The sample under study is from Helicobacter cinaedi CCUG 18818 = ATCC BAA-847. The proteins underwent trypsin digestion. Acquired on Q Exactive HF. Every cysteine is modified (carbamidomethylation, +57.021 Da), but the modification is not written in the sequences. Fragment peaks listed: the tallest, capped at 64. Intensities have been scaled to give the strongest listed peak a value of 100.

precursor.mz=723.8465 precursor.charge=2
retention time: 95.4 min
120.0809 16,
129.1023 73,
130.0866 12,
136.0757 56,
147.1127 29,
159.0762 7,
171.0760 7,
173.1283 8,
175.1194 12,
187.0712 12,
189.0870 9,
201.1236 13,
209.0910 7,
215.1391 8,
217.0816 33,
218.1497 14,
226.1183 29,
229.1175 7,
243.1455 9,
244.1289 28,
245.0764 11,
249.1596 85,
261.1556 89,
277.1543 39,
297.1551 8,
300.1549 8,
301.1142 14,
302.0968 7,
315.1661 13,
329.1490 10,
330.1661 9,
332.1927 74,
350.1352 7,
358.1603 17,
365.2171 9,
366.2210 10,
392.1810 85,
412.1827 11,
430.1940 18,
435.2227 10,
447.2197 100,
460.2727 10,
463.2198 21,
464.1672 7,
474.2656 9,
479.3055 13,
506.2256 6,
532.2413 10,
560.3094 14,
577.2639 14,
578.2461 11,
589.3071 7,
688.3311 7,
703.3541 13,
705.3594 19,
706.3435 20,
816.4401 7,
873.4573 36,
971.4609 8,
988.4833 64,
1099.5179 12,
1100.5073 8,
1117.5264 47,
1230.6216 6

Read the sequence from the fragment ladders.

Neutral precursor mass: 1445.678 Da, from m/z 723.8465 at charge 2+.

y series from the C-terminal end, starting value H2O + H+ (19.018):
y1 175.1194: +156.1016 = R
y3 460.2727: +285.1533 = tentatively E + R, or V + W, order unknown
y4 589.3071: +129.0344 = E
y5 703.3541: +114.0470 = N
y6 816.4401: +113.0860 = L/I
y7 873.4573: +57.0172 = G
y8 988.4833: +115.0260 = a gap consistent with D
y9 1117.5264: +129.0431 = E
y10 1230.6216: +113.0952 = L/I
End of the y ladder to MH+: 216.06 = tentatively D + T, or E + S, order unknown

b ions, from the N-terminus, starting at a proton (1.007):
b2 217.0816: +216.0743 = tentatively D + T, or E + S, order unknown
b3 330.1661: +113.0845 = L/I

Reading, N- to C-terminus: [216.0743 Da]LE[115.0260 Da]GLNE[285.1533 Da]R (unresolved stretches are given as masses). Any L could be I.

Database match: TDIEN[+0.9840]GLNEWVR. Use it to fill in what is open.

216.0743 = TD (calculated 216.075)
115.0260 = N[+0.9840] (calculated 115.027)
285.1533 = WV (calculated 285.148)
Peptide mass: 1445.679 Da (calculated).

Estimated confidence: high, 99%
Fragment assignments: y8 988.48, y9 1117.53, y7 873.46, b2 217.08, int. DIE 358.16, y5 703.35, y1 175.12, y9-H2O 1099.52, y3 460.27, a2 189.09, b3 330.17, y9-NH3 1100.51, y8-NH3 971.46, y6 816.44, int. EN[+0.9840]G 302.10, y4 589.31, y10 1230.62